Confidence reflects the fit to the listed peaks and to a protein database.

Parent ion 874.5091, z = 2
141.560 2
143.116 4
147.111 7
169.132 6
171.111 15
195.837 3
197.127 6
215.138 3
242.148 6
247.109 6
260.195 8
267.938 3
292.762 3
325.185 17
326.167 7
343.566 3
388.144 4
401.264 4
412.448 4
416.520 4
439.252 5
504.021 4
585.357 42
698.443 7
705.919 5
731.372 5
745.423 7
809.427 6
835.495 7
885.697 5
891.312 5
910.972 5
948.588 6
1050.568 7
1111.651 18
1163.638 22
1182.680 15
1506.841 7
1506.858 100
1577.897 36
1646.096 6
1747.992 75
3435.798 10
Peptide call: GLAPVQAYLHIPDIIK
Probability: 99%
Mods: none
Chemical formula: C83H134N20O21
Mass error: +0.2 ppm
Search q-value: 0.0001
Protein match: Pyruvate carboxylase, mitochondrial (PC, P11498)
Location: 89-104
Observed mass: 1747.004 Da
Annotation:
143.116,a2+
147.111,y1+
169.132,internal PV-CO
171.111,b2+
197.127,internal PV
242.148,b3+
260.195,y2+
325.185,internal PVQ
326.167,internal IPD
439.252,internal IPDI
585.357,y5+
698.443,y6+
745.423,y13-NH3++
835.495,y7+
948.588,y8+
1050.568,b10+
1111.651,y9+
1163.638,b11+
1182.680,y10+
1506.858,y13+
1577.897,y14+
1747.992,p+

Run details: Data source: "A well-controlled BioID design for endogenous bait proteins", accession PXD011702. organism=Homo sapiens. Recorded for this sample: strain: HCT116; material: cells; treatment: doxorubicin and biotin; dose: doxorubicin 1 µM; biotin 50 µM; time: 24 h; medium: McCoy's 5A with dialyzed FBS; extract: streptavidin enrichment of biotinylated proteins. The proteins underwent trypsin digestion. Measurements were performed with Q Exactive as the instrument. Where isotope peaks gave a fragment's charge, it was converted to its singly charged m/z.